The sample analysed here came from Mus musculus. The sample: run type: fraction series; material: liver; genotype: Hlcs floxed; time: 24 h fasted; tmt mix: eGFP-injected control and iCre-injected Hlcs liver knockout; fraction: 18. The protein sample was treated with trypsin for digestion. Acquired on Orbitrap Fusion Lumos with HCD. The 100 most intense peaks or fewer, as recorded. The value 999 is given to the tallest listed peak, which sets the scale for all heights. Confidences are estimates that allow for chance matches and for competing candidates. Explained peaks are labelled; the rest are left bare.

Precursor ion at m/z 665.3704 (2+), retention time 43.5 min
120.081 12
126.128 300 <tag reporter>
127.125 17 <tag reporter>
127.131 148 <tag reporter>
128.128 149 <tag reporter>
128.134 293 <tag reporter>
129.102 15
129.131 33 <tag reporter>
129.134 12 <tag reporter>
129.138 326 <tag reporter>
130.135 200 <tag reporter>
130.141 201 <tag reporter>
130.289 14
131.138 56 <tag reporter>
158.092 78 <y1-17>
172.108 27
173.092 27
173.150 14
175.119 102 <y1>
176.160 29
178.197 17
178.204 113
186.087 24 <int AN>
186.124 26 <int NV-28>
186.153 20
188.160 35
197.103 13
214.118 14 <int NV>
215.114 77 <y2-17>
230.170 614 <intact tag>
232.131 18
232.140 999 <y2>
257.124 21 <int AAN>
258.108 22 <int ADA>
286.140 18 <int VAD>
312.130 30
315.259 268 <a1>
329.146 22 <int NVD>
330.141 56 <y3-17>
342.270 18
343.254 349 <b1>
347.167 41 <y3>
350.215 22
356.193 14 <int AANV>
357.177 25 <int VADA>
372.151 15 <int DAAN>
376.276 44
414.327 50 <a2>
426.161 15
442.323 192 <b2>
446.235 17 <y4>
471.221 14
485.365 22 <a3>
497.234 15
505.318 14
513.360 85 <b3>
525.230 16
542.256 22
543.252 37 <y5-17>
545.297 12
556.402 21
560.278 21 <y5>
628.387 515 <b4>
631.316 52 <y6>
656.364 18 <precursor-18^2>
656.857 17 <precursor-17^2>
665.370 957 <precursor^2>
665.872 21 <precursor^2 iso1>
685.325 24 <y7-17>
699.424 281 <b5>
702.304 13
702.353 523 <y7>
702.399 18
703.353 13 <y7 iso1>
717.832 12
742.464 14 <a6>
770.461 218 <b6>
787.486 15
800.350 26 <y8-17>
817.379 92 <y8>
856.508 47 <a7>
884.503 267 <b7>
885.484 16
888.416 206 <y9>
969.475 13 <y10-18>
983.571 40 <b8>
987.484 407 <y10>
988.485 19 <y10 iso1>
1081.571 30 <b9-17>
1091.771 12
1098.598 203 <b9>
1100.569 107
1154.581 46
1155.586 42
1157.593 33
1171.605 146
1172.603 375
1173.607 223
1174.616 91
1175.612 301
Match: (tmt)-IVADAANVDGR
Estimated confidence: confident, 99%
Could also be: n/a
Mods: a TMT 6/10/11-plex tag on the N-terminus | Molecular formula: C53[13C]4H97N16[15N]O19 | Monoisotopic mass: 1328.7251 Da | Mass error: +0.8 ppm | Intensity explained: 81% | Cleavages seen: 10 of 10 | Protein match: von Willebrand factor A domain-containing protein 8 (Vwa8, Q8CC88) | Residues: 876-886 | Protein's organism: Mus musculus